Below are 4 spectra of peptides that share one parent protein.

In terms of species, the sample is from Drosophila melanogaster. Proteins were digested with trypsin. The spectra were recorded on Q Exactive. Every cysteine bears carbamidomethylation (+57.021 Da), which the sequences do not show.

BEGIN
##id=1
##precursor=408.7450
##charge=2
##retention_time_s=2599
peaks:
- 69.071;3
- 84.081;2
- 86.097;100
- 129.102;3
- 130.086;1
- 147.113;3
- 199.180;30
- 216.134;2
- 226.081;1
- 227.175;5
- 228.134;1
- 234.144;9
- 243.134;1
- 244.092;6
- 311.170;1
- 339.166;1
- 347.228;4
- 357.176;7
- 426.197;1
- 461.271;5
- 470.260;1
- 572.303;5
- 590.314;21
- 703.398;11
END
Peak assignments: imm(L/I) 86.097 | a2 199.180 | y5 590.314 | y6 703.398 | y2 234.144 | int IEN 357.176 | int EN 244.092 | y5-H2O 572.303 | y4 461.271 | b2 227.175 | y3 347.228 | y1 147.113 | y1-H2O 129.102 | imm(K-NH3) 84.081 | y2-H2O 216.134 | int IEN-H2O 339.166 | b4 470.260 | int IE 243.134 | y1-NH3 130.086 | int NL 228.134 | int EN-H2O 226.081
What it could be:
- IIENLSK: 0.99

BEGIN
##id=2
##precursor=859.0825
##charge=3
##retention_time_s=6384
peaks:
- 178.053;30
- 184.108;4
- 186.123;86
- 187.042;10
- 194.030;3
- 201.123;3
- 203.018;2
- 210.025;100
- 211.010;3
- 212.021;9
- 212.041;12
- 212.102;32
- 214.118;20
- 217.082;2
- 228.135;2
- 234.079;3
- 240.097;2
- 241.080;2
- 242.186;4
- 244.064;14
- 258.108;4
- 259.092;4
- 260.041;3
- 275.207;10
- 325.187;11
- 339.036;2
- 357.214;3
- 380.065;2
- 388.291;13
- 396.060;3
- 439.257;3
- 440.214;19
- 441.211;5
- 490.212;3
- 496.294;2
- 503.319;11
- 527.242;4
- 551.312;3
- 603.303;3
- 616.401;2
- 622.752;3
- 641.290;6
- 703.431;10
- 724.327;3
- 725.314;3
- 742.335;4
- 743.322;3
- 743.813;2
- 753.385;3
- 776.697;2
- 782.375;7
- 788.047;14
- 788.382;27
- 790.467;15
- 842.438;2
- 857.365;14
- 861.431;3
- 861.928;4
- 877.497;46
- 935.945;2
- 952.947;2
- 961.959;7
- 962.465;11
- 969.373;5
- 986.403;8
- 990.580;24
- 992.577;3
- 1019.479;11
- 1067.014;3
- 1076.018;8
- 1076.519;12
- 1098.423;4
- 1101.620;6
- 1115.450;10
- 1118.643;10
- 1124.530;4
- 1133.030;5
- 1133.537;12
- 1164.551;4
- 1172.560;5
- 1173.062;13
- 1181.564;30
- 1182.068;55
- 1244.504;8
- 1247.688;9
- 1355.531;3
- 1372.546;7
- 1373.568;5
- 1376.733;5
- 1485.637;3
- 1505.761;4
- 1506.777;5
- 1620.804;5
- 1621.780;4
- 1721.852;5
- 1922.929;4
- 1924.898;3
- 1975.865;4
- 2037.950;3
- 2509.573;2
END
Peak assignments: a2 186.123 | y21²⁺ M+1 1182.068 | y8 877.497 | int PN 212.102 | y21²⁺ 1181.564 | y21³⁺ M+1 788.382 | y9 990.580 | b2 214.118 | int PNLD 440.214 | y7 790.467 | y21³⁺ 788.047 | y3 388.291 | y21-NH3²⁺ 1173.062 | y19²⁺ M+1 1076.519 | y20²⁺ M+1 1133.537 | y17²⁺ M+1 962.465 | int PNL 325.187 | y18²⁺ 1019.479 | y4 503.319 | y10 1118.643 | y6 703.431 | y2 275.207 | y11 1247.688 | y19²⁺ 1076.018 | y17²⁺ 961.959 | int PNLDSN 641.290 | y10-NH3 1101.620 | y12 1376.733 | y15 1721.852 | y21-H2O²⁺ 1172.560 | y20²⁺ 1133.030 | y14 1620.804 | int PNLDS 527.242 | int PN-CO 184.108 | y15²⁺ M+1 861.928 | int EE 259.092 | int LK 242.186 | y17 1922.929 | y13 1505.761 | int EQ 258.108 | y20-NH3²⁺ 1124.530 | y18 2037.950 | y19-H2O²⁺ 1067.014 | int DLK 357.214 | y10-NH3²⁺ 551.312 | y8²⁺ 439.257 | int LS 201.123 | y13²⁺ 753.385 | y15²⁺ 861.431 | int EE-H2O 241.080 | y5 616.401 | int EQ-H2O 240.097 | int NL 228.135 | int TD 217.082 | y17-H2O²⁺ 952.947
What it could be:
- NVPNLDSNTDEEEQLSSSIDLKK: 0.99

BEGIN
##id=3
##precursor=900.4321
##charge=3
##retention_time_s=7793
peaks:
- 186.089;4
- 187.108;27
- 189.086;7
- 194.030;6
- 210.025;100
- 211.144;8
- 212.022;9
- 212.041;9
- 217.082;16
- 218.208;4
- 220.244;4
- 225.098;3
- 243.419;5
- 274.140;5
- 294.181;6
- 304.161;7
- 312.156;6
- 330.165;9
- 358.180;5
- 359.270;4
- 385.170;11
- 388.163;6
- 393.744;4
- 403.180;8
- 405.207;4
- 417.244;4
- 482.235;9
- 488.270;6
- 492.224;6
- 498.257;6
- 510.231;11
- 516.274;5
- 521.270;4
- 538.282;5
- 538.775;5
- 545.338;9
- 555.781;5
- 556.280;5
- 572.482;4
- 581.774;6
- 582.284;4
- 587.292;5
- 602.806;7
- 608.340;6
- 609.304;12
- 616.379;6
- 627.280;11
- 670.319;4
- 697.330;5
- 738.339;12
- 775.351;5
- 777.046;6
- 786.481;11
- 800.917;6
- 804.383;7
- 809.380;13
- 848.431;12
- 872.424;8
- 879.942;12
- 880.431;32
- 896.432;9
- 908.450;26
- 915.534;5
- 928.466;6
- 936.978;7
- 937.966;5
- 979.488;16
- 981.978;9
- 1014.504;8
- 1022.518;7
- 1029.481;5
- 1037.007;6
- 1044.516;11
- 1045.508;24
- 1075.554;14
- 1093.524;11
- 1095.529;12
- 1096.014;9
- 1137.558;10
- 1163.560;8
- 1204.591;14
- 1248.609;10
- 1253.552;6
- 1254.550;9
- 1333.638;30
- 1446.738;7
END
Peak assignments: y11 1333.638 | b9 908.450 | b10 979.488 | y10 1204.591 | y9 1075.554 | b8 809.380 | b6 609.304 | b7 738.339 | y19²⁺ 1095.529 | y7 786.481 | b5 510.231 | b11 1093.524 | b12²⁺ 627.280 | y4 545.338 | a5 482.235 | b23-NH3²⁺ 1254.550 | y15²⁺ 896.432 | y10²⁺ 602.806 | y2 304.161 | y12 1446.738 | y5 616.379 | b5-H2O 492.224 | b12 1253.552 | y18-H2O²⁺ 1037.007 | int NCI 388.163 | y8 915.534 | y9²⁺ 538.282 | y3 417.244 | y7²⁺ 393.744
What it could be:
- VADSHVEAVANCIEECEGLAKIER: 0.99

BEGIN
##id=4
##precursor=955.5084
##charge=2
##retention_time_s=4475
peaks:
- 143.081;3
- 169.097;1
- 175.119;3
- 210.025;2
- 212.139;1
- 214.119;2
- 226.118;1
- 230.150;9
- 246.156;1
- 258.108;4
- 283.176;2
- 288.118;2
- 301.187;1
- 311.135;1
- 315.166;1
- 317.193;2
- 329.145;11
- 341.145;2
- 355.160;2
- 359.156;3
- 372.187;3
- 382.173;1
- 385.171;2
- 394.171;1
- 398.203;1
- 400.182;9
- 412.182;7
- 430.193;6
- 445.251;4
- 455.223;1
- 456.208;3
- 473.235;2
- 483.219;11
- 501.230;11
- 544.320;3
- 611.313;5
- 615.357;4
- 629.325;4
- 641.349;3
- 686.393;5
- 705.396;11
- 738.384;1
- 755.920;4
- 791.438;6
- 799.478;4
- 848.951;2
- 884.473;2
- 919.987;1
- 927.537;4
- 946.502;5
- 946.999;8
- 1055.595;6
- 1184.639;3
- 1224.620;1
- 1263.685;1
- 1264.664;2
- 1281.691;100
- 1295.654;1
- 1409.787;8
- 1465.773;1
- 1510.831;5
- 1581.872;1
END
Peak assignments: y12 1281.691 | b6 501.230 | b4 329.145 | y13²⁺ 705.396 | b6-H2O 483.219 | int TK 230.150 | b5 400.182 | y13 1409.787 | prec-NH3²⁺ 946.999 | y15²⁺ 791.438 | y10 1055.595 | y7 686.393 | y14 1510.831 | b7-H2O 611.313 | prec-H2O²⁺ 946.502 | b7 629.325 | y9 927.537 | int EQ 258.108 | y6 615.357 | y8 799.478 | y4 445.251 | y14²⁺ 755.920 | a5 372.187 | b2 143.081 | y12²⁺ 641.349 | int ADAT 359.156 | y11 1184.639 | y5 544.320 | y1 175.119 | int PEQ 355.160 | y12-NH3 1264.664 | y17²⁺ 884.473 | y3 317.193 | a6 473.235 | y16²⁺ 848.951 | b3 214.119 | int DAT 288.118 | int ATK-H2O 283.176 | int TK-H2O 212.139 | y2 246.156 | int ATK 301.187 | b4-H2O 311.135 | y15 1581.872 | b5-H2O 382.173 | b15 1465.773 | b13 1295.654 | y18²⁺ 919.987 | y12-H2O 1263.685 | b12 1224.620
What it could be:
- AAADATKPEQQLAAVQAAR: 0.99

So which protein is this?
Karyopherin alpha 3 (Kap-alpha3, O76522).

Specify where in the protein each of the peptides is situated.
NVPNLDSNTDEEEQLSSSIDLKK (47-69), AAADATKPEQQLAAVQAAR (73-91), IIENLSK (368-374), VADSHVEAVANCIEECEGLAKIER (436-459).

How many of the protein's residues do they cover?
73 of 514 amino acid residues (14%).